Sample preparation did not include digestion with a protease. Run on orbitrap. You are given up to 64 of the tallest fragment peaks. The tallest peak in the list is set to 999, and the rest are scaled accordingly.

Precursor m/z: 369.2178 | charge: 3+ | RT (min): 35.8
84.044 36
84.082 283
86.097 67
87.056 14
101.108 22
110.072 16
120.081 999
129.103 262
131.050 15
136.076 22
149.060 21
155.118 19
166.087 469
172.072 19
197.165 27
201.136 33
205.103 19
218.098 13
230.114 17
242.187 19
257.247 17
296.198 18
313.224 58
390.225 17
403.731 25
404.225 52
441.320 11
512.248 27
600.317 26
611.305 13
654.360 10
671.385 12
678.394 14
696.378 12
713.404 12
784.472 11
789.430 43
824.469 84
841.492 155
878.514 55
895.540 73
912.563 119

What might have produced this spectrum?
KLAKTQGNVF [near certain]

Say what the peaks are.
imm. Q-NH3 84.044
imm. K-NH3 84.082
imm. L/I 86.097
imm. N 87.056
a1 101.108
imm. F 120.081
y1 166.087
int. GN 172.072
int. TQ 230.114
b2 242.187
b3-NH3 296.198
b3 313.224
b4 441.320
b8-NH3 824.469
b8 841.492

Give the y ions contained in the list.
y1.